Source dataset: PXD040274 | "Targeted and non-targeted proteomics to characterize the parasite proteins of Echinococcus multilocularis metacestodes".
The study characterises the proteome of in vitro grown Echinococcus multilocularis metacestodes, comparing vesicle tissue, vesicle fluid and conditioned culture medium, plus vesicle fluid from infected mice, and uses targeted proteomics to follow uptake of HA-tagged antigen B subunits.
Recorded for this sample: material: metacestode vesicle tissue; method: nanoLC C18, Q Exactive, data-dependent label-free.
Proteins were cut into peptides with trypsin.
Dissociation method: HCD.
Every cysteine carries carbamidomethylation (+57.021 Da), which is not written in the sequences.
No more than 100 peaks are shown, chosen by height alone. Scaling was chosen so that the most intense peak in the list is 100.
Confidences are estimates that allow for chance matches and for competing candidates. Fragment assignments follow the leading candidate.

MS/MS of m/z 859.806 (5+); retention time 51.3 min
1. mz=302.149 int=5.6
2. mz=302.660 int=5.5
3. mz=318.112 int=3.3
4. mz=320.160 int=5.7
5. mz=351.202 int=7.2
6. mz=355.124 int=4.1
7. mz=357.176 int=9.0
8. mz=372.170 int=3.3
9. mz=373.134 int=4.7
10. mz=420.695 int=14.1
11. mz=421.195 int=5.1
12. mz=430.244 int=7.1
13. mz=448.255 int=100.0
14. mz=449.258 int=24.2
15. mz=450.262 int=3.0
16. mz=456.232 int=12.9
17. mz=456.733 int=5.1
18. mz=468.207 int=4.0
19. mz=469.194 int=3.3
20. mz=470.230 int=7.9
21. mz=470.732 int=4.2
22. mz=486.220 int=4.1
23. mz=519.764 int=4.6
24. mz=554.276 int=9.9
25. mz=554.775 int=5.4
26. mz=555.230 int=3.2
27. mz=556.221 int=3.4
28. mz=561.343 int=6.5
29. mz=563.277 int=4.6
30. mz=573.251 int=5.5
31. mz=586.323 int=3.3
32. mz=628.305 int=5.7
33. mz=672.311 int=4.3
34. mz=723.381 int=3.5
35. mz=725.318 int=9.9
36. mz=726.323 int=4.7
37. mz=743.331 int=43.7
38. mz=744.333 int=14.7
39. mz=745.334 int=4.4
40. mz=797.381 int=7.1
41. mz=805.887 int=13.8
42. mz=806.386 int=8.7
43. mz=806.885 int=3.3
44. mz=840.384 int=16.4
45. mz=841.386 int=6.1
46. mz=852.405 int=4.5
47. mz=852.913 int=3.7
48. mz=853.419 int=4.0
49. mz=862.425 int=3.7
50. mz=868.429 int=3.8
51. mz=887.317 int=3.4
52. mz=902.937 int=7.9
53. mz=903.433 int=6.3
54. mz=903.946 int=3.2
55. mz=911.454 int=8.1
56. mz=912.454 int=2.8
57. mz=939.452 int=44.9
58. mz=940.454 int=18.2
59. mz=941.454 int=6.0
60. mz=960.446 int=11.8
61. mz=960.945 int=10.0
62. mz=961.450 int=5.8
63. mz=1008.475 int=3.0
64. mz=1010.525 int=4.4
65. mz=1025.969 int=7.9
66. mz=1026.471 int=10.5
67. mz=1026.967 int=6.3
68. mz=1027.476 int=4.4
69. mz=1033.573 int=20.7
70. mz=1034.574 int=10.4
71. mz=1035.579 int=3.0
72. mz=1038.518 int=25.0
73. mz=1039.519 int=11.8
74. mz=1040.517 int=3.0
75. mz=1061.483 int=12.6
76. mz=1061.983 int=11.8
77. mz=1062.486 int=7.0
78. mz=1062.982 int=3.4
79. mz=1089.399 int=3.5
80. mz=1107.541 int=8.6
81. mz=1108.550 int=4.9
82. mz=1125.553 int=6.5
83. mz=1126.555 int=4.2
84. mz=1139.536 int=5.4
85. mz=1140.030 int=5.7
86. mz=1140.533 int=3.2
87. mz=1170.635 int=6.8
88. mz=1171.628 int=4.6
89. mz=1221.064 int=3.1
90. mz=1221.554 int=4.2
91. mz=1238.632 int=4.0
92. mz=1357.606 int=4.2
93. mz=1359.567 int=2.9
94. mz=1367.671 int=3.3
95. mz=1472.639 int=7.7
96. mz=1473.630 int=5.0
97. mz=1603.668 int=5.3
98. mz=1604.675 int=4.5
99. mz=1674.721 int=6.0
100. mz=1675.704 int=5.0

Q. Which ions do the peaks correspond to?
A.
351.20	y3 +FGK
448.26	y4 +P
561.34	y5 +I
1033.57	y9
1170.64	y10 +H
852.41	y15^2
902.94	y16^2 +T
960.45	y17^2 +D
1025.97	y18^2 +M
1061.48	y19^2 +A
1139.54	y21^2 +GV
1221.06	y22^2 +Y
628.31	b6
743.33	b7 +D
372.17	b7^2
840.38	b8 +P
420.70	b8^2
939.45	b9 +V
470.23	b9^2
1038.52	b10 +V
519.76	b10^2
1125.55	b11 +S
563.28	b11^2
1238.63	b12 +L
1367.67	b13 +E
805.89	b15^2 +NE
862.43	b16^2 +L
430.24	y4-H2O
725.32	b7-H2O
1107.54	b11-H2O
554.28	b11-H2O^2
797.38	b15-NH3^2
911.45	a9
1010.53	a10
302.15	int. PFG
318.11	int. AMD
320.16	int. YGV
355.12	int. ENE-H2O
357.18	int. LEN
373.13	int. ENE
486.22	int. LENE
586.32	int. PDFLI
421.20	b8^2 iso1
449.26	y4 iso1
450.26	y4 iso2
470.73	b9^2 iso1
554.78	b11-H2O^2 iso1
726.32	b7-H2O iso1
744.33	b7 iso1
745.33	b7 iso2
806.39	b15^2 iso1
806.89	b15^2 iso2
841.39	b8 iso1
852.91	y15^2 iso1
853.42	y15^2 iso2
903.43	y16^2 iso1
912.45	a9 iso1
940.45	b9 iso1
941.45	b9 iso2
960.95	y17^2 iso1
961.45	y17^2 iso2
1026.47	y18^2 iso1
1026.97	y18^2 iso2
1027.48	y18^2 iso3
1034.57	y9 iso1
1035.58	y9 iso2
1039.52	b10 iso1
1040.52	b10 iso2
1061.98	y19^2 iso1
1062.49	y19^2 iso2
1062.98	y19^2 iso3
1108.55	b11-H2O iso1
1126.56	b11 iso1
1140.03	y21^2 iso1
1140.53	y21^2 iso2

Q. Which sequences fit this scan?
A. AGIRDDDPVVSLENELMYGVAMDTSDEAMHPDFLIPFGK
Conf.: 0.99

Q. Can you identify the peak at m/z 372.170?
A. The ion b7^2 accounts for m/z 372.170: the first 7 residues (AGIRDDD), charge 2+.

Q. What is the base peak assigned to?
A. That's y4 at m/z 448.255, in other words the last 4 residues (PFGK), charge 1+.